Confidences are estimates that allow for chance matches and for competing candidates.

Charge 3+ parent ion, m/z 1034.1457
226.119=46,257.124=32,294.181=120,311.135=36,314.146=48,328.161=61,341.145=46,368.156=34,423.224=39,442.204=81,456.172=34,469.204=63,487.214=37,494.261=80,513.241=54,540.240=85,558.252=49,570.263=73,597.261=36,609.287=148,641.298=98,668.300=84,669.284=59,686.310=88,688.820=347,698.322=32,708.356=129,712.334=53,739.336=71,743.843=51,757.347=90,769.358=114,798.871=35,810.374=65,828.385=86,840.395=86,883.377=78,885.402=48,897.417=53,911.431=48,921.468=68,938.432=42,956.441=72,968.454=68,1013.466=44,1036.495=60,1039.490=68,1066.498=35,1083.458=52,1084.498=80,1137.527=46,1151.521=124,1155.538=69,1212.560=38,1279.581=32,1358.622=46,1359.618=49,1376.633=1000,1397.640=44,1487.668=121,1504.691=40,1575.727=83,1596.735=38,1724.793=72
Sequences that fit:
- AGEGATAGAAAGAGAAGGQQAQPQDDNVVDAEFK [99%]
Calculated mass: 3099.4130 Da; Precursor mass error: +0.7 ppm; Explained intensity: 81%; Backbone bonds with an ion: 24 of 33; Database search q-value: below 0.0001; Source protein: Chaperone protein DnaK (dnaK, Q0K757); Protein positions: 611-644; Neutral mass: 3099.415 Da; Residues the ladder does not order: A1-T6, G8-A9, G18-Q19, N27-V28, F33-K34
Peak assignments:
- 226.119: int(QP)
- 257.124: int(QQ)
- 294.181: y2
- 314.146: int(GQQ)
- 328.161: int(QQA)
- 341.145: int(PQD)
- 368.156: b5-H2O
- 423.224: y3
- 456.172: int(PQDD)
- 469.204: b6-H2O
- 487.214: b6
- 494.261: y4
- 540.240: b7-H2O
- 558.252: b7
- 597.261: b8-H2O
- 609.287: y5
- 668.300: b9-H2O
- 669.284: int(PQDDNV)
- 686.310: b9
- 688.820: y12++
- 708.356: y6
- 739.336: b10-H2O
- 743.843: y13-H2O++
- 757.347: b10
- 810.374: b11-H2O
- 828.385: b11
- 885.402: b12
- 921.468: y8
- 938.432: b13-H2O
- 956.441: b13
- 1013.466: b14
- 1036.495: y9
- 1066.498: b15-H2O
- 1084.498: b15
- 1137.527: b16-H2O
- 1151.521: y10
- 1155.538: b16
- 1212.560: b17
- 1279.581: y11
- 1358.622: y12-H2O
- 1359.618: y12-NH3
- 1376.633: y12
- 1397.640: b19
- 1487.668: y13-NH3
- 1504.691: y13
- 1575.727: y14
- 1596.735: b21
- 1724.793: b22

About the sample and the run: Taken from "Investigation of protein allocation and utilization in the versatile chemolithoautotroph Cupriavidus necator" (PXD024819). The origin of the sample is Cupriavidus necator H16. The sample: strain: H16 (DSM 428); genome: GCA_000009285.2; material: whole cells; setting: chemostat steady state; medium: minimal medium, ammonium limitation (fructose carbon source); dilution rate: 0.20 per hour. enzyme=trypsin. The measurements used Q Exactive HF as the mass spectrometer and HCD for fragmentation.